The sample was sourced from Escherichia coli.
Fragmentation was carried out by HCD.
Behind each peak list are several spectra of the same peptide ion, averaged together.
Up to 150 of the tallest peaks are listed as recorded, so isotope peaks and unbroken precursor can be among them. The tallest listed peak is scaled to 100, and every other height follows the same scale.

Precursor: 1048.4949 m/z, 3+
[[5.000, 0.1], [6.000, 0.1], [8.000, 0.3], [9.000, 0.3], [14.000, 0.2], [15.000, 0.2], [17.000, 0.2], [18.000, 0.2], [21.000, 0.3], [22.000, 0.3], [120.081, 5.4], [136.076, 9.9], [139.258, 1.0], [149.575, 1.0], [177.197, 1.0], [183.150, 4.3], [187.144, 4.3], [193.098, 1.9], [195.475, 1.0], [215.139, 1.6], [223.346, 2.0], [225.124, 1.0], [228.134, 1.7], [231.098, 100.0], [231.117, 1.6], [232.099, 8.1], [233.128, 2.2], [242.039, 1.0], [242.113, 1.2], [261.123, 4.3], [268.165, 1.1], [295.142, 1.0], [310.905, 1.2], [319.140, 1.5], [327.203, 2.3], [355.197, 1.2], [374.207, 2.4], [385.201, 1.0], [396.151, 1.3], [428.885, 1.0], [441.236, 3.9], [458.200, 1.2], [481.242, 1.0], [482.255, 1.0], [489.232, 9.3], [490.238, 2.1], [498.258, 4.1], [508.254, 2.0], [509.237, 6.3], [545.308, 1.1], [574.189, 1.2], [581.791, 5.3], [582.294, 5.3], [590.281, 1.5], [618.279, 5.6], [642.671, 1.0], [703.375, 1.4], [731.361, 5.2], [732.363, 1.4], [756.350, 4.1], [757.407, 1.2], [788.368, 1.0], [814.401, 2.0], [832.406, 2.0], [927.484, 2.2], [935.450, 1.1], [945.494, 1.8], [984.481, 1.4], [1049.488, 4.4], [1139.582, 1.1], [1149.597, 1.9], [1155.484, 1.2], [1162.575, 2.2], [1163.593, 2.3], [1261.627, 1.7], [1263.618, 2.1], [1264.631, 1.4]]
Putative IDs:
1. LTPYLDELGFNLVGYGC(cam)TTC(cam)IGNSGPLPD (confidence 0.90)
Formula: C139H211N33O46S2; Monoisotopic mass: 3142.4627 Da; Share of listed intensity explained: 75%; Protein match: Aconitate hydratase A (acnA, P25516); Residues whose order the peaks leave open: L1-T2, P3-D6, G9-F10, L12-I21, G22-S24, P26-L27, P28-D29
Identified fragments:
immonium F	120.081
immonium Y	136.076
a2	187.144
b2	215.139
internal-NL	228.134
y2	231.098
y2 M+1	232.099
internal-PY-CO	233.128
internal-SGP	242.113
internal-PY	261.123
internal-GPL	268.165
internal-GFN	319.140
internal-NLV	327.203
internal-SGPL	355.197
internal-PYL	374.207
y4	441.236
internal-PYLD	489.232
internal-PYLD M+1	490.238
y5	498.258
internal-PYLDE	618.279
b6	703.375
internal-PYLDEL	731.361
internal-PYLDEL M+1	732.363
y8	756.350
b7-H2O	814.401
b7	832.406
b8-H2O	927.484
b8	945.494
b9-H2O	984.481
b10	1149.597
b11	1263.618
b11 M+1	1264.631